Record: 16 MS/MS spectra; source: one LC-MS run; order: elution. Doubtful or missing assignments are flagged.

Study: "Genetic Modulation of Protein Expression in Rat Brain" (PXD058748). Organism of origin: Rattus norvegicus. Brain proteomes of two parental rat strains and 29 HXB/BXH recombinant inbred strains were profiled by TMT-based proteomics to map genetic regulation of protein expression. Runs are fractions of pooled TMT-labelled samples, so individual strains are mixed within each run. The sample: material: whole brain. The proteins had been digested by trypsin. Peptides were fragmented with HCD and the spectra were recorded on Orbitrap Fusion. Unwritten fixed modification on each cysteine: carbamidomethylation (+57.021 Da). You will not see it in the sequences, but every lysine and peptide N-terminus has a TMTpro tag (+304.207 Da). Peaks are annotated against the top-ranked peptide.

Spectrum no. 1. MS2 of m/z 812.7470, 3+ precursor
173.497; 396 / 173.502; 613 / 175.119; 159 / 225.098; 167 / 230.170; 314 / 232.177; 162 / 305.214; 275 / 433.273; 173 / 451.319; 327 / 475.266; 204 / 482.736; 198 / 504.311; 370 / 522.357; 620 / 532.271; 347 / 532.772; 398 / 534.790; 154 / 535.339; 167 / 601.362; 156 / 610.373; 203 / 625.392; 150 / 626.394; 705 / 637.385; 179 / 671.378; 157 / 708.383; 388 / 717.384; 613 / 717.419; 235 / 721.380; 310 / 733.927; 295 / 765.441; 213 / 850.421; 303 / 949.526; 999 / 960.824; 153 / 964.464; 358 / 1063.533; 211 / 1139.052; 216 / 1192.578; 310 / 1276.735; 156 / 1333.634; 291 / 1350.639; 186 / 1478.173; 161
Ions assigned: 949.526 = y6 | 522.357 = y2 | 964.464 = b6 | 451.319 = y1 | 721.380 = b4 | 1192.578 = b8 | 850.421 = b5 | 305.214 = cleaved tag | 765.441 = y4 | 1063.533 = b7 | 475.266 = y6^2+ | 1350.639 = b10 | 637.385 = y3 | 534.790 = y7-H2O^2+
Top hit: SNSQENVEASHPSQDAK
Probability: 99%
Could also be: none found
Calculated mass: 2435.2174 Da
Explained intensity: 39%
Order not fixed by the main ion series: S1-Q4, A9-S10, P12-S13

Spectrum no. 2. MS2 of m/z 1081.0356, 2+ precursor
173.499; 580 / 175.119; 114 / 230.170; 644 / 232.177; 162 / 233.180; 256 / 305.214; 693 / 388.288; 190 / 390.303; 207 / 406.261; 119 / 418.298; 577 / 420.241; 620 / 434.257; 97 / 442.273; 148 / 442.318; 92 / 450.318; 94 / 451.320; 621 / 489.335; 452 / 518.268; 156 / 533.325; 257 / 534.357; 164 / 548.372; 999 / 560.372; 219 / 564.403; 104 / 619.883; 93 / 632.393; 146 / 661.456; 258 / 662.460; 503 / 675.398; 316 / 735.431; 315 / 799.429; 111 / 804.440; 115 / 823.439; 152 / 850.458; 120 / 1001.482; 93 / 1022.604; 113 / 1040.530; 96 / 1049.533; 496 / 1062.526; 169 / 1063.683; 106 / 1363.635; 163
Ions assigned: 305.214 = cleaved tag | 451.320 = y1 | 418.298 = b1 | 489.335 = b2 | 675.398 = b4 | 735.431 = y4-CH4SO | 560.372 = b3 | 390.303 = a1 | 1062.526 = b7 | 534.357 = y2-CH4SO | 850.458 = y5-CH4SO | 804.440 = b5 | 799.429 = y4
Top hit: LAADEEENADSNM[+15.9949]K
Probability: 99%
Could also be: none found
Calculated mass: 2160.0502 Da
Explained intensity: 37%
Order not fixed by the main ion series: N8-D10, S11-M13

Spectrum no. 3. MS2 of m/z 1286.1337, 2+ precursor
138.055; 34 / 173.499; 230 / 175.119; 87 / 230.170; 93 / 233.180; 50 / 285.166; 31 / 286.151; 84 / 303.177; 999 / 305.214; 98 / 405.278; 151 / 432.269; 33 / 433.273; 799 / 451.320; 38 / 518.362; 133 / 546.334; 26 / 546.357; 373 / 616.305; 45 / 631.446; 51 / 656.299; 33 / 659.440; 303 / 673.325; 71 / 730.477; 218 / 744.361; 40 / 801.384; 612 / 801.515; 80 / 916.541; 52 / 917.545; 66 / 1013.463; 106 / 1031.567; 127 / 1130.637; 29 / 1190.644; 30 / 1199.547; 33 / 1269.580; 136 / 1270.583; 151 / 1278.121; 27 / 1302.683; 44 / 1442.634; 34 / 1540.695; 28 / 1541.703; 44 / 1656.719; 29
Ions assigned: 303.177 = y2 | 433.273 = b1 | 801.384 = y8 | 546.357 = b2 | 659.440 = b3 | 730.477 = b4 | 405.278 = a1 | 1270.583 = y13 isotope | 1269.580 = y13 | 518.362 = a2 | 1031.567 = b7 | 1013.463 = y10 | 305.214 = cleaved tag | 175.119 = y1 | 286.151 = y2-NH3 | 801.515 = b5 | 673.325 = y6 | 916.541 = b6 | 631.446 = a3 | 616.305 = y5 | 1302.683 = b10 | 1541.703 = y16 isotope | 744.361 = y7 | 656.299 = y6-NH3 | 285.166 = y2-H2O | 1130.637 = b8 | 1540.695 = y16
Top hit: QILAADDVGDAGQPDGAGPTDQR
Probability: 99%
Could also be: none found
Calculated mass: 2570.2533 Da
Explained intensity: 87%
Order not fixed by the main ion series: G9-D10, A11-Q13, P14-D15, P19-D21

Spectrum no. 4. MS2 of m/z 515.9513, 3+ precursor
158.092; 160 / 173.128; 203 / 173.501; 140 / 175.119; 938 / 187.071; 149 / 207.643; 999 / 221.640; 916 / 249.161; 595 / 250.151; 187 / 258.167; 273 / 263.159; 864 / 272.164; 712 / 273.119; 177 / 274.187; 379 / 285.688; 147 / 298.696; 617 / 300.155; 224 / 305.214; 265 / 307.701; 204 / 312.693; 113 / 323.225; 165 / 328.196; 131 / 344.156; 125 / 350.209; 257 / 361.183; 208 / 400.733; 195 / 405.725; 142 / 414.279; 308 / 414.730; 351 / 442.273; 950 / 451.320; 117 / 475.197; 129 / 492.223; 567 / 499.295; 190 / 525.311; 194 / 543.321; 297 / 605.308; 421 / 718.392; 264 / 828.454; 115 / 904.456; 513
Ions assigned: 442.273 = b1 | 175.119 = y1 | 221.640 = b1^2+ | 263.159 = b2-H2O^2+ | 272.164 = b2^2+ | 492.223 = y4 | 904.456 = y8 | 605.308 = y5 | 414.730 = b5^2+ | 414.279 = a1 | 543.321 = b2 | 305.214 = cleaved tag | 718.392 = y6 | 350.209 = b4^2+ | 300.155 = internal-GEL | 361.183 = y3 | 525.311 = b2-H2O | 273.119 = y2-NH3 | 158.092 = y1-NH3 | 187.071 = internal-GE | 405.725 = b5-H2O^2+ | 475.197 = y4-NH3 | 344.156 = y3-NH3 | 828.454 = b5 | 312.693 = b3-H2O^2+
Top hit: HTVGELLMADR
Probability: 99%
Could also be: none found
Calculated mass: 1544.8306 Da
Explained intensity: 67%
Order not fixed by the main ion series: A9-D10

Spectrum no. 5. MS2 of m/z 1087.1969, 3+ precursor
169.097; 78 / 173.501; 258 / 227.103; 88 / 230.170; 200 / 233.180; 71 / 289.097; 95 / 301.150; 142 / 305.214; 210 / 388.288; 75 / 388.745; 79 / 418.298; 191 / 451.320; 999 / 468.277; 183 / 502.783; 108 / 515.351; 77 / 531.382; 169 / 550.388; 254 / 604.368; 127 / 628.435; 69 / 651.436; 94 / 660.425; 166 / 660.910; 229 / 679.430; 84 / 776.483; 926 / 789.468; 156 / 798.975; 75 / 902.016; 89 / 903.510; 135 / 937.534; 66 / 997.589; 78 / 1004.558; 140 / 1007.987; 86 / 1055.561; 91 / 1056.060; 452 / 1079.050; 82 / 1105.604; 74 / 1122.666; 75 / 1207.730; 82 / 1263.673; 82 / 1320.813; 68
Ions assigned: 451.320 = y1 | 776.483 = y4 | 550.388 = y2 | 305.214 = cleaved tag | 418.298 = b1 | 531.382 = b2 | 660.425 = b3 | 789.468 = b4 | 1004.558 = b6 | 903.510 = b5 | 289.097 = internal-CQ | 227.103 = internal-PE | 679.430 = y3 | 1263.673 = b9 | 388.745 = y4^2+ | 1105.604 = b7
Top hit: ILEENTTSAEASSEQDGECQPEVK
Probability: 99%
Could also be: none found
Calculated mass: 3258.5695 Da
Explained intensity: 57%
Order not fixed by the main ion series: S8-A9, E10-Q20

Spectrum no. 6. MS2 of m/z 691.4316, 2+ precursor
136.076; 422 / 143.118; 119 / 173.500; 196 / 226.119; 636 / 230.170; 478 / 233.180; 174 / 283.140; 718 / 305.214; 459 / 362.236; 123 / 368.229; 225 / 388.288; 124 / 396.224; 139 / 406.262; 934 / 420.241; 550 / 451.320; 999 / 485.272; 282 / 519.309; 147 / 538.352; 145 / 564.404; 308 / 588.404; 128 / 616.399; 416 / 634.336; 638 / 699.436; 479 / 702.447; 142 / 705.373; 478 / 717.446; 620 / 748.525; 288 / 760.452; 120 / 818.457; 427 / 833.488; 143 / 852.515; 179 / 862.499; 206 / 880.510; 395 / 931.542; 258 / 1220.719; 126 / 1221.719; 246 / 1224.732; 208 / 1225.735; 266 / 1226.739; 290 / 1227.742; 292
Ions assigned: 451.320 = y1 | 634.336 = b3 | 420.241 = b1 | 705.373 = b4 | 305.214 = cleaved tag | 818.457 = b5 | 564.404 = y2 | 748.525 = y4 | 931.542 = b6 | 519.309 = b2
Top hit: DVDALLK
Probability: 98%
Could also be: none found
Calculated mass: 1380.8474 Da
Explained intensity: 34%
Order not fixed by the main ion series: none

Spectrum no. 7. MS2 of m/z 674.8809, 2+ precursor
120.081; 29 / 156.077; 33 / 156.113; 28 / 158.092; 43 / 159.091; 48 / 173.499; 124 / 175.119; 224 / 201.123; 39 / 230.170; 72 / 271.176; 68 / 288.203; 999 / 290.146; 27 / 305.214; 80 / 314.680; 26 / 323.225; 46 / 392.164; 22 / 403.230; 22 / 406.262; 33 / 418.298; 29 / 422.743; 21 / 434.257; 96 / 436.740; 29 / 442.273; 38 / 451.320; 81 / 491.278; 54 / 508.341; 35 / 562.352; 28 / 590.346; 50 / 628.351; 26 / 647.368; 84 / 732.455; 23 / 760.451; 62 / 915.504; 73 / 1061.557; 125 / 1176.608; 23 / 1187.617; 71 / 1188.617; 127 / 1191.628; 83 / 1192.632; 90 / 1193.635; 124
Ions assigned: 288.203 = y2 | 175.119 = y1 | 1061.557 = b7 | 434.257 = b1 | 647.368 = b4 | 305.214 = cleaved tag | 915.504 = y8 | 271.176 = y2-NH3 | 760.451 = b5 | 491.278 = b2 | 590.346 = b3 | 159.091 = imm W | 158.092 = y1-NH3 | 406.262 = a1 | 562.352 = a3 | 732.455 = a5 | 403.230 = y3
Top hit: EGVGLWDIR
Probability: 99%
Could also be: none found
Calculated mass: 1347.7471 Da
Explained intensity: 63%
Order not fixed by the main ion series: none

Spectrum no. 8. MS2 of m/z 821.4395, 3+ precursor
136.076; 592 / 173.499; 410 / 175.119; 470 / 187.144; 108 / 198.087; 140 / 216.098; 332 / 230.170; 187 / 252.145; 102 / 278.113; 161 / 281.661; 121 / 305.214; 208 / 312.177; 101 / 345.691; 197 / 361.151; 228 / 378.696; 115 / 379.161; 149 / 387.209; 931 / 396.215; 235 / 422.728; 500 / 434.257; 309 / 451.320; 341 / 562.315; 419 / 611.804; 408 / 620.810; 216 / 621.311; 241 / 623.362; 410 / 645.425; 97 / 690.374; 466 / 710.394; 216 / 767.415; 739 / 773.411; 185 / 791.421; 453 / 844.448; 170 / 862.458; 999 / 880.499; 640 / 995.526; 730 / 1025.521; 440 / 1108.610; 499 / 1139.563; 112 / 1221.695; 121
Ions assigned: 862.458 = b5 | 767.415 = y7 | 995.526 = y9 | 880.499 = y8 | 136.076 = imm Y | 1108.610 = y10 | 175.119 = y1 | 690.374 = b3 | 791.421 = b4 | 1025.521 = b6 | 562.315 = b2 | 623.362 = y5 | 216.098 = internal-NT | 434.257 = b1 | 361.151 = internal-YNT-H2O | 710.394 = y6 | 305.214 = cleaved tag | 773.411 = b4-H2O | 844.448 = b5-H2O | 278.113 = internal-YN | 379.161 = internal-YNT | 198.087 = internal-NT-H2O | 1221.695 = y11 | 1139.563 = b7 | 312.177 = y2
Top hit: EQQTAYNTLLDLGSPTLHR isolated at M+1
Probability: 90%
Could also be: none found
Calculated mass: 2460.2933 Da
Explained intensity: 69%
Order not fixed by the main ion series: P15-L17

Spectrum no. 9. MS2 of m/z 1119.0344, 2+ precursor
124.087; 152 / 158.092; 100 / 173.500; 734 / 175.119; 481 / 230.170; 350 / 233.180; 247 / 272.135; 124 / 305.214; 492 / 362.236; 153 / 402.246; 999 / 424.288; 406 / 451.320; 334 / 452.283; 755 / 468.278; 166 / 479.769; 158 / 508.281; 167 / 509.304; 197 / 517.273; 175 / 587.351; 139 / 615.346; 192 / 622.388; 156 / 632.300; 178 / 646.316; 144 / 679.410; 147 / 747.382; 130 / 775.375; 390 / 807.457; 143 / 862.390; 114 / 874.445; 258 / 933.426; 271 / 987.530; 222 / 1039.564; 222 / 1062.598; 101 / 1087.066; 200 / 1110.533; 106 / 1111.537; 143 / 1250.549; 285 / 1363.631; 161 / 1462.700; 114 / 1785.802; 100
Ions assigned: 402.246 = y3 | 452.283 = b1 | 305.214 = cleaved tag | 175.119 = y1 | 424.288 = a1 | 775.375 = b3 | 1250.549 = y11 | 933.426 = y8 | 874.445 = b4 | 987.530 = b5 | 615.346 = b2 | 517.273 = y4 | 1363.631 = y12 | 646.316 = y5 | 587.351 = a2 | 747.382 = a3 | 272.135 = y2-NH3 | 862.390 = y7 | 1110.533 = p-NH3^2+ | 158.092 = y1-NH3 | 1785.802 = y15
Top hit: FYCVLSTEASEEDLNR
Probability: 99%
Could also be: none found
Calculated mass: 2236.0643 Da
Explained intensity: 60%
Order not fixed by the main ion series: S6-E8, S10-E11, L14-N15

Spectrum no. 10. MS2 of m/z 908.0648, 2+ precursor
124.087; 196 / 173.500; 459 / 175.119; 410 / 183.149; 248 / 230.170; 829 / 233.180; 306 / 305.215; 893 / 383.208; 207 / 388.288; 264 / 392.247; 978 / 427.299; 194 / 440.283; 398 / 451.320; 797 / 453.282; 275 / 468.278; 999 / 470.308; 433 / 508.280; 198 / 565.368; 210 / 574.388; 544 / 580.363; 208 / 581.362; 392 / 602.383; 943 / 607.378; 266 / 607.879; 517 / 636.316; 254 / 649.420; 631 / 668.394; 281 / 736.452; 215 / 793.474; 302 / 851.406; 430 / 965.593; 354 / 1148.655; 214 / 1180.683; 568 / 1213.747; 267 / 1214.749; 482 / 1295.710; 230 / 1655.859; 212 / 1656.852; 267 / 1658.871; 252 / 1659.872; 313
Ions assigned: 468.278 = internal-PILGS | 392.247 = b1 | 602.383 = b3 | 305.215 = cleaved tag | 451.320 = y1 | 649.420 = y3 | 574.388 = a3 | 793.474 = y5 | 1213.747 = y9 | 607.378 = y9^2+ | 736.452 = y4
Top hit: SPLPPILGSPTK
Probability: 99%
Could also be: none found
Calculated mass: 1814.1163 Da
Explained intensity: 42%
Order not fixed by the main ion series: P2-L3, P4-L7, P10-T11

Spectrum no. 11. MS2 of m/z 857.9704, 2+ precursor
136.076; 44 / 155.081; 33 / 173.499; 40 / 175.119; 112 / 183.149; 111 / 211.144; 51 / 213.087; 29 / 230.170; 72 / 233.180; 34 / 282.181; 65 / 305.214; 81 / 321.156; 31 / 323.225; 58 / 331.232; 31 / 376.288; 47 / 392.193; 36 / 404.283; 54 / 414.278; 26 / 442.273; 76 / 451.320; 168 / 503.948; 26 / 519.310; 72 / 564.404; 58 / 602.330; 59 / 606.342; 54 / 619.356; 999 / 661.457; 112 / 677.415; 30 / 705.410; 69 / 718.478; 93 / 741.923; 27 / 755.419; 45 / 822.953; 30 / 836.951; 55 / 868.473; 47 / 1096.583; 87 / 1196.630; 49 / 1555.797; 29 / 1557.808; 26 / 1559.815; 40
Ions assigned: 619.356 = y5 | 175.119 = y1 | 183.149 = internal-PL-CO | 1096.583 = b7 | 305.214 = cleaved tag | 519.310 = b2 | 705.410 = b4 | 282.181 = internal-PLA | 602.330 = y5-NH3 | 404.283 = b1 | 606.342 = b3 | 211.144 = internal-PL | 1196.630 = y10 | 868.473 = b5 | 376.288 = a1 | 136.076 = imm Y | 392.193 = y3-NH3 | 321.156 = y2-NH3 | 677.415 = a4 | 213.087 = internal-DP
Top hit: VDSVYLDPLAYR
Probability: 99%
Could also be: none found
Calculated mass: 1713.9262 Da
Explained intensity: 66%
Order not fixed by the main ion series: L6-D7, P8-Y11

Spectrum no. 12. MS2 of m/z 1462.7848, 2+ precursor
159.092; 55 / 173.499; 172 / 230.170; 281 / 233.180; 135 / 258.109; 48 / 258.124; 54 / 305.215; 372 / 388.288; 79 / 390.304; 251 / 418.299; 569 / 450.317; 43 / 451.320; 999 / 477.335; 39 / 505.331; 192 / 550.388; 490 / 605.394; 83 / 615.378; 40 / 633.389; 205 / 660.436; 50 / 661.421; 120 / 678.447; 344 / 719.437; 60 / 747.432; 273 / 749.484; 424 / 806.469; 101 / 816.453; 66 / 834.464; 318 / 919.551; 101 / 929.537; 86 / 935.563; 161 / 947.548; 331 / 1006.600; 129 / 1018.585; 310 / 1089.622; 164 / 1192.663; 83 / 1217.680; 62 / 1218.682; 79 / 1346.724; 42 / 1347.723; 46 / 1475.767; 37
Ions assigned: 451.320 = y1 | 418.299 = b1 | 550.388 = y2 | 749.484 = y4 | 305.215 = cleaved tag | 678.447 = y3 | 947.548 = b6 | 834.464 = b5 | 1018.585 = b7 | 747.432 = b4 | 390.304 = a1 | 633.389 = b3 | 505.331 = b2 | 1089.622 = b8 | 935.563 = y5 | 1006.600 = y6 | 661.421 = y3-NH3 | 806.469 = a5 | 919.551 = a6 | 929.537 = b6-H2O | 1192.663 = y8 | 605.394 = a3 | 1218.682 = b9 isotope | 816.453 = b5-H2O | 1217.680 = b9 | 719.437 = a4 | 159.092 = imm W | 258.124 = internal-AW | 660.436 = y3-H2O | 258.109 = internal-QE | 1347.723 = b10 isotope | 1346.724 = b10 | 615.378 = b3-H2O | 477.335 = a2 | 1475.767 = b11
Top hit: LSQNSLAAQEEGSLGEAWAQVK
Probability: 99%
Could also be: none found
Calculated mass: 2923.5536 Da
Explained intensity: 91%
Order not fixed by the main ion series: G12-L14, G15-E16

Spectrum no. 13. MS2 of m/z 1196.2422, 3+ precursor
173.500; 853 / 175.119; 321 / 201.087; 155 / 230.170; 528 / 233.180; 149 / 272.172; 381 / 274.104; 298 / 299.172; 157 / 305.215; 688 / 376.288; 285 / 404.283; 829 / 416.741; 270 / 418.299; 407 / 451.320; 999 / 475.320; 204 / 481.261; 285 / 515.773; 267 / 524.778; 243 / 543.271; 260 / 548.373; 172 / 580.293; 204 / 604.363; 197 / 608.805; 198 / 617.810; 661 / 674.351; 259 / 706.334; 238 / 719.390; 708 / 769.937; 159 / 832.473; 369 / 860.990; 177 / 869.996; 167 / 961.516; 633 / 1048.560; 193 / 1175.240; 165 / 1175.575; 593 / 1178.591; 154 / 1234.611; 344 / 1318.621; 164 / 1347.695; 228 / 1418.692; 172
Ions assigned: 404.283 = b1 | 719.390 = b4 | 305.215 = cleaved tag | 961.516 = b6 | 272.172 = y2 | 832.473 = b5 | 1234.611 = b9 | 175.119 = y1 | 274.104 = internal-SEG | 376.288 = a1 | 543.271 = y5-CH4SO | 706.334 = y6-CH4SO | 1347.695 = b10 | 475.320 = b2 | 604.363 = b3 | 1318.621 = y11-CH4SO | 299.172 = internal-VQA
Top hit: VAEDLESEGLMAEEVQAVQQQEVYGM[+15.9949]MPR
Probability: 45%
Could also be: VAEDLESEGLMAEEVQAVQQQEVYGMM[+15.9949]PR (prob. 25%); VAEDLESEGLM[+15.9949]AEEVQAVQQQEVYGMMPR (prob. 20%)
The peaks do not settle the modification site.

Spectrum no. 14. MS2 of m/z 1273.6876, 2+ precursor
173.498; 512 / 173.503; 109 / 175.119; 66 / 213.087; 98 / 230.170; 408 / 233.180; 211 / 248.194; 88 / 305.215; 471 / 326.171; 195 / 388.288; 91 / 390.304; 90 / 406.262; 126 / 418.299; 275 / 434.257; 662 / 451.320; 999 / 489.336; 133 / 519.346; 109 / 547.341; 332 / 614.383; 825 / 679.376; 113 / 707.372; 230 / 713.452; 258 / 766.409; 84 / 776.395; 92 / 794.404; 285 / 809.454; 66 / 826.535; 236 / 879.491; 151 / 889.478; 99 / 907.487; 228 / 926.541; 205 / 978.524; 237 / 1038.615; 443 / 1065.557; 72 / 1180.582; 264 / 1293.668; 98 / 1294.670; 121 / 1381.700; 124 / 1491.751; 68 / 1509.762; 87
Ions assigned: 451.320 = y1 | 614.383 = y2 | 434.257 = b1 | 305.215 = cleaved tag | 1038.615 = y6 | 547.341 = b2 | 794.404 = b4 | 1180.582 = b8 | 713.452 = y3 | 978.524 = b6 | 826.535 = y4 | 707.372 = b3 | 907.487 = b5 | 326.171 = internal-PDL | 879.491 = a5 | 406.262 = a1 | 1294.670 = b9 isotope | 679.376 = a3 | 519.346 = a2 | 889.478 = b5-H2O | 213.087 = internal-PD | 1293.668 = b9 | 776.395 = b4-H2O | 766.409 = a4 | 1065.557 = b7
Top hit: ELCSLASDLSQPDLVYK
Probability: 99%
Could also be: none found
Calculated mass: 2545.3595 Da
Explained intensity: 73%
Order not fixed by the main ion series: S10-Q11, P12-D13

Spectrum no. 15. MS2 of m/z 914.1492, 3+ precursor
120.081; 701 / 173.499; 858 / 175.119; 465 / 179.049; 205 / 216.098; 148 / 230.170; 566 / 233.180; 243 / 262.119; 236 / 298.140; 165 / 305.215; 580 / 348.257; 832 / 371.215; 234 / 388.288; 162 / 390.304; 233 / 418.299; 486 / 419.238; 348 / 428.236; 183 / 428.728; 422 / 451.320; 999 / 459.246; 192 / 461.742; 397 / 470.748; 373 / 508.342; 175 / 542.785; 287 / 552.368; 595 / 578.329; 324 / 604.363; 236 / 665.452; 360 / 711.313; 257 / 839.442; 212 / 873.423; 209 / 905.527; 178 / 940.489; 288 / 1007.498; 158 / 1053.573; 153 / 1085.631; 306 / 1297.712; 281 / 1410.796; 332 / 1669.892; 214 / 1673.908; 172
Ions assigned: 451.320 = y1 | 120.081 = imm F | 552.368 = y2 | 305.215 = cleaved tag | 418.299 = b1 | 665.452 = y3 | 578.329 = b2 | 940.489 = b5 | 390.304 = a1 | 839.442 = b4 | 905.527 = y5-NH3 | 1053.573 = b6
Top hit: LCFNTLFNLEDM[+15.9949]QEITK
Probability: 90%
Could also be: none found
Calculated mass: 2739.4109 Da
Explained intensity: 37%
Order not fixed by the main ion series: F3-N4, F7-E14

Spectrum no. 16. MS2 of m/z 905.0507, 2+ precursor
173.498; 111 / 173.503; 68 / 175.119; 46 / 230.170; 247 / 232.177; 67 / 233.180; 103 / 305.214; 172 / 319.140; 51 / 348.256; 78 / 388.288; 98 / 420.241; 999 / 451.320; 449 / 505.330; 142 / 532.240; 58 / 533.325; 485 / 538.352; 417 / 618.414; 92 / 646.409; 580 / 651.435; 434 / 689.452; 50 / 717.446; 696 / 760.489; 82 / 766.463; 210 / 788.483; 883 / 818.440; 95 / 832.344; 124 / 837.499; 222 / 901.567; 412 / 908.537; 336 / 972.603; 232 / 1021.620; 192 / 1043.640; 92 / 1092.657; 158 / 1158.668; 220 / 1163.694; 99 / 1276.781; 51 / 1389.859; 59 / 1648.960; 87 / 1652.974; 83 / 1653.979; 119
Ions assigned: 420.241 = b1 | 788.483 = b5 | 717.446 = b4 | 646.409 = b3 | 533.325 = b2 | 451.320 = y1 | 651.435 = y3 | 538.352 = y2 | 901.567 = b6 | 908.537 = y6 | 972.603 = b7 | 837.499 = y5 | 1158.668 = b9 | 766.463 = y4 | 1021.620 = y7 | 305.214 = cleaved tag | 1092.657 = y8 | 505.330 = a2 | 1163.694 = y9 | 618.414 = a3 | 1043.640 = b8 | 760.489 = a5 | 1389.859 = y11 | 1276.781 = y10 | 689.452 = a4
Top hit: DILAAIAADLSK
Probability: 99%
Could also be: none found
Calculated mass: 1808.0904 Da
Explained intensity: 84%
Order not fixed by the main ion series: none